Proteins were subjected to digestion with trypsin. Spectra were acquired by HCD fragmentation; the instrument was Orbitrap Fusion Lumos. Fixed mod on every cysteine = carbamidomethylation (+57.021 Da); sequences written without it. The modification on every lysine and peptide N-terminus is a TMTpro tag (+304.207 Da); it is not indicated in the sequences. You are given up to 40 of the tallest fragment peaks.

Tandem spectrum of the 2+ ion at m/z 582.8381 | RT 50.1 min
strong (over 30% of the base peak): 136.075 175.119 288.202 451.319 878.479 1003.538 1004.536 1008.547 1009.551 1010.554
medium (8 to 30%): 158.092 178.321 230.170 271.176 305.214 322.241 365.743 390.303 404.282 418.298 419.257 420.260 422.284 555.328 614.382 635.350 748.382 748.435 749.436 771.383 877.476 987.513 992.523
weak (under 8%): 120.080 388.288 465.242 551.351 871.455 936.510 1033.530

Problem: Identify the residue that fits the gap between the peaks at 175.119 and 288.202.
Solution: The interval measures 113.083 and matches leucine or isoleucine (L/I), residue mass 113.084.

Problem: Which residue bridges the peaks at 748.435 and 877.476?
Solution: That is a gap of 129.041, so it matches glutamate (E) (residue mass 129.043).

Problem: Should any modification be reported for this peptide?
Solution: None to report.

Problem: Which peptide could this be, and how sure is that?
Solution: LGCLEIR
Assignment confidence: 0.90
Other contenders: LGCLELR 0.05

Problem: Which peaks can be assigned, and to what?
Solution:
y1-NH3: 158.092
y1: 175.119
y2-NH3: 271.176
y2: 288.202
intact tag: 305.214
a1: 390.303
b1: 418.298
b3: 635.350
b4: 748.435
b5: 877.476

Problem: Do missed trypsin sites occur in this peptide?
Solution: There are none.

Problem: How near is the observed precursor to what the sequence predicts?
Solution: The expected m/z is 582.8401, making the error -3.5 ppm.

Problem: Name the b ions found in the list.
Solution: b1, b3, b4 and b5.

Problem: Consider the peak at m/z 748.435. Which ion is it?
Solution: The ion b4 gives the peak at m/z 748.435; it corresponds to the first 4 residues (LGCL), charge 1+.